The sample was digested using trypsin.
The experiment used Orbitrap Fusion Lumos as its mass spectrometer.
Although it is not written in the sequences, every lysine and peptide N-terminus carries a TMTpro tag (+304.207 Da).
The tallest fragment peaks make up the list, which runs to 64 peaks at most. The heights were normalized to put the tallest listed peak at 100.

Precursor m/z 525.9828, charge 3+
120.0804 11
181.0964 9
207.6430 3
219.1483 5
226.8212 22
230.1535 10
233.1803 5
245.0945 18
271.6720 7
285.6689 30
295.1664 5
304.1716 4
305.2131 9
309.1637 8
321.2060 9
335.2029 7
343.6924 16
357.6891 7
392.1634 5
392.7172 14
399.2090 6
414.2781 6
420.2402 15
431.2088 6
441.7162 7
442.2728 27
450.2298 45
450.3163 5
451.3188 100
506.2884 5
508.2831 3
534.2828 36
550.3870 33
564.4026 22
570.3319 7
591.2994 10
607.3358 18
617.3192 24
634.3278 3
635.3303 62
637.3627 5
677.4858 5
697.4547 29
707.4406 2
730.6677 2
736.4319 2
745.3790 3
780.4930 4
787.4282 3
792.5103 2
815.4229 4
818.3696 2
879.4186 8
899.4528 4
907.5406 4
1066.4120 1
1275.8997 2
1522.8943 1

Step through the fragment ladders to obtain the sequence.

The neutral mass is 1574.927 Da for the 3+ precursor at m/z 525.9828.

The y series is read from the C-terminus and starts from water plus a proton (19.018):
y1 451.3188: +432.3010 = K(+304.21)
y2 564.4026: +113.0838 = L/I
y3 677.4858: +113.0832 = L/I
y4 792.5103: +115.0245 = D
y5 907.5406: +115.0303 = D
Subtract the last y ion from the whole peptide (MH+): 668.39 = an open gap

Starting from a proton (1.007), the b series reads from the N-terminus:
b1 442.2728: +441.2655 = H with the terminal +304.21
b2 570.3319: +128.0591 = Q
b? 899.4528: +329.1209 = an open gap
Remaining mass between the last b ion and MH+ - H2O: 658.47 = an open gap

b 570.3319 plus y 907.5406 differs from the neutral mass plus two protons by 99.07 = V

Record: peptide HQVDDLLK, matched; mass 1574.928 Da, calculated. Note that the steps do not separate L from I.

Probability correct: 99%
Identified fragments: y1 451.3188 | y2 564.4026 | y3 677.4858 | y4 792.5103 | y5 907.5406 | b1 442.2728 | b2 570.3319 | b2^2+ 285.6689 | b3^2+ 335.2029 | b4^2+ 392.7172 | b5 899.4528 | b5^2+ 450.2298 | b5-NH3^2+ 441.7162 | a1 414.2781 | tag ion 305.2131